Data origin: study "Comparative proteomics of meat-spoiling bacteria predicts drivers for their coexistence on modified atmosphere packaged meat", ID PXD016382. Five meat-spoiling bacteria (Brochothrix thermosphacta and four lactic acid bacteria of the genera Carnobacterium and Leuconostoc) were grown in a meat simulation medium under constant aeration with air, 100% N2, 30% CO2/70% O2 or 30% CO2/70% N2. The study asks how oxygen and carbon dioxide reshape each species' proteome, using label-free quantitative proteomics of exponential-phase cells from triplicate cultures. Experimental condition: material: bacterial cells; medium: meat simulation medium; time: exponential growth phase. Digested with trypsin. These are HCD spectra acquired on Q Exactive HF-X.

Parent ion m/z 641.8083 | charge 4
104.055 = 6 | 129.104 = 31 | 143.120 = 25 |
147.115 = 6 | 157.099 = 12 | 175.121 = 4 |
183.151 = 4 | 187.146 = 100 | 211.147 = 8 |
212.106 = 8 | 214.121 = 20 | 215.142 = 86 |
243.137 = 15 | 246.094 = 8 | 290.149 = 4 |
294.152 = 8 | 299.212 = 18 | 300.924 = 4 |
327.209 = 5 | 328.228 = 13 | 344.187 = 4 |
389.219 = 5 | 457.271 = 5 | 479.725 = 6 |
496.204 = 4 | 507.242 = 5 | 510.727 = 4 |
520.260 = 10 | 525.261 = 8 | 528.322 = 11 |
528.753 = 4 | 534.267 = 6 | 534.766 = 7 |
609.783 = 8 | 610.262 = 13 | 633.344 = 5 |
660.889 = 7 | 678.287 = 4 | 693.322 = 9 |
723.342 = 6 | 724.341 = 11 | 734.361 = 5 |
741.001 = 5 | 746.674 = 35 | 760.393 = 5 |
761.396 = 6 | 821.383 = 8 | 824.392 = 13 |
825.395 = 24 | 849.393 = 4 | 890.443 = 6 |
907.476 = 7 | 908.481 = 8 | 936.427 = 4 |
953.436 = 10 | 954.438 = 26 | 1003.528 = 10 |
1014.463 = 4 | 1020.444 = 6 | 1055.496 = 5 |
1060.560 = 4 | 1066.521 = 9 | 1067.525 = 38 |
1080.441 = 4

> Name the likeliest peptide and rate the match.
#1 GVGIPNAEEHINDYPHQWSGGMR (confidence 0.99)

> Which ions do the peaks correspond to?
104.055 [imm. M], 129.104 [a2], 157.099 [b2], 175.121 [y1], 214.121 [b3], 246.094 [int GGM], 299.212 [a4], 327.209 [b4], 479.725 [y8^2], 507.242 [y5], 609.783 [y10^2], 678.287 [int PNAEEH], 693.322 [y6], 746.674 [y19^3], 821.383 [y7], 849.393 [y14^2], 1055.496 [y9]
Apparently also in the isolation window: TLLETLNSDM(+15.99)K [z=2] - 147.115 [y1], 215.142 [b2], 294.152 [y2], 328.228 [b3], 457.271 [b4], 723.342 [y6], 824.392 [y7], 953.436 [y8], 1066.521 [y9]